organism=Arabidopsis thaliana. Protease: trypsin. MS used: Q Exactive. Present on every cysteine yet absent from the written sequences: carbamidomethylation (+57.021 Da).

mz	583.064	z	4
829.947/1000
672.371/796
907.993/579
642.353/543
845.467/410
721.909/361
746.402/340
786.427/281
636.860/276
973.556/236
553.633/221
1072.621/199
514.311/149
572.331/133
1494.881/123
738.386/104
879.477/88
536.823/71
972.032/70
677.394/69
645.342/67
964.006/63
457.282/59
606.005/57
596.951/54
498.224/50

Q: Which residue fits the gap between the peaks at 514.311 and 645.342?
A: Taking the difference yields 131.031, in agreement with methionine (M), residue mass 131.040.

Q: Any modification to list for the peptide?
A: No, nothing to report.

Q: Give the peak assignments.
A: 457.282 y(4); 514.311 y(5) +G; 645.342 y(6) +M; 746.402 y(7) +T; 845.467 y(8) +V; 973.556 y(9) +K; 1072.621 y(10) +V; 536.823 y(10)++; 572.331 y(11)++ +A; 636.860 y(12)++ +E; 672.371 y(13)++ +A; 721.909 y(14)++ +V; 786.427 y(15)++ +E; 829.947 y(16)++ +S; 553.633 y(16)+++; 879.477 y(17)++ +V; 907.993 y(18)++ +G; 972.032 y(19)++ +Q

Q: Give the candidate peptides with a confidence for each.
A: AAMLQGVSEVAEAVKVTMGPKGR
Chance of being right: 0.99
Other contenders: -

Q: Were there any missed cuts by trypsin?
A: Yes: after K15 and K21 (2 in all).

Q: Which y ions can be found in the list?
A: y4, y5, y6, y7, y8, y9, y10, y11, y12, y13, y14, y15, y16, y17, y18 and y19.

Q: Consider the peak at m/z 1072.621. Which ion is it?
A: Assignment for m/z 1072.621: y(10), i.e. the last 10 residues (VKVTMGPKGR), charge 1+.

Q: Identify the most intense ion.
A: m/z 829.947, ion y(16)++, the last 16 residues (SEVAEAVKVTMGPKGR), charge 2+.